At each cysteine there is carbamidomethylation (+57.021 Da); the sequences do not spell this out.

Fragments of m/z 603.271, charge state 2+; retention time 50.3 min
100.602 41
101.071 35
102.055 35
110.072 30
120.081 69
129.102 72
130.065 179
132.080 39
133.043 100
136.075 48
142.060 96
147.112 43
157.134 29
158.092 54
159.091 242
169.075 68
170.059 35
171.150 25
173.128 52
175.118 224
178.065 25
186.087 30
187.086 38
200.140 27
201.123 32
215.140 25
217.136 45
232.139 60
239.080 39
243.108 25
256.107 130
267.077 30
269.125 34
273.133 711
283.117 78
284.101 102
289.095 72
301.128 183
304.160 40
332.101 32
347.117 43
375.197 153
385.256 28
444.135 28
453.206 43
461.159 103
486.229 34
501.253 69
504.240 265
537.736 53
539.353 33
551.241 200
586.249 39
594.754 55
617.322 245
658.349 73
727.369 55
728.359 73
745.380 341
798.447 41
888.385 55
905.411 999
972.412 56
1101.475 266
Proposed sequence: NWCQIEAER 0.99
Molecular formula: C50H76N16O17S
Monoisotopic mass: 1204.5295 Da
Matched intensity: 67%
Backbone bonds with an ion: 7 of 8
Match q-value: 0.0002
From protein: J domain-containing protein (AXG93_684s1160, A0A176W703)
Location: 159-167
Species: Marchantia polymorpha
Observed mass: 1204.527 Da
Fragment ions:
100.602 41 ?
101.071 35 Imm-Q
102.055 35 Imm-E
110.072 30 ?
120.081 69 ?
129.102 72 ?
130.065 179 ?
132.080 39 ?
133.043 100 Imm-C(cam)
136.075 48 ?
142.060 96 ?
147.112 43 ?
157.134 29 ?
158.092 54 y1-NH3
159.091 242 Imm-W
169.075 68 ?
170.059 35 ?
171.150 25 ?
173.128 52 ?
175.118 224 y1
178.065 25 ?
186.087 30 ?
187.086 38 ?
200.140 27 ?
201.123 32 ?
215.140 25 ?
217.136 45 ?
232.139 60 ?
239.080 39 ?
243.108 25 ?
256.107 130 ?
267.077 30 ?
269.125 34 ?
273.133 711 a2
283.117 78 b2-H2O
284.101 102 b2-NH3
289.095 72 internal-CQ
301.128 183 b2
304.160 40 y2
332.101 32 ?
347.117 43 internal-WC
375.197 153 y3
385.256 28 ?
444.135 28 b3-NH3
453.206 43 y7++
461.159 103 b3
486.229 34 y4-H2O
501.253 69 ?
504.240 265 y4
537.736 53 y8-NH3++
539.353 33 ?
551.241 200 ?
586.249 39 ?
594.754 55 p-NH3++
617.322 245 y5
658.349 73 ?
727.369 55 y6-H2O
728.359 73 y6-NH3
745.380 341 y6
798.447 41 ?
888.385 55 y7-NH3
905.411 999 y7
972.412 56 ?
1101.475 266 ?

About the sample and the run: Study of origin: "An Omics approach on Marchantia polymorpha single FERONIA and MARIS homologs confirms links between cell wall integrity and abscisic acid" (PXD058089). The sample was prepared from Marchantia polymorpha. Sample details: run type: fraction series; material: thallus with rhizoids; pooled conditions: Tak-1, Tak-2, Mpfer-1, Mpmri-1; extract: strong cation exchange fractionation; fraction: SCX fraction 7. Protease: trypsin. Fragment spectra were generated by HCD and measured on Q Exactive Plus.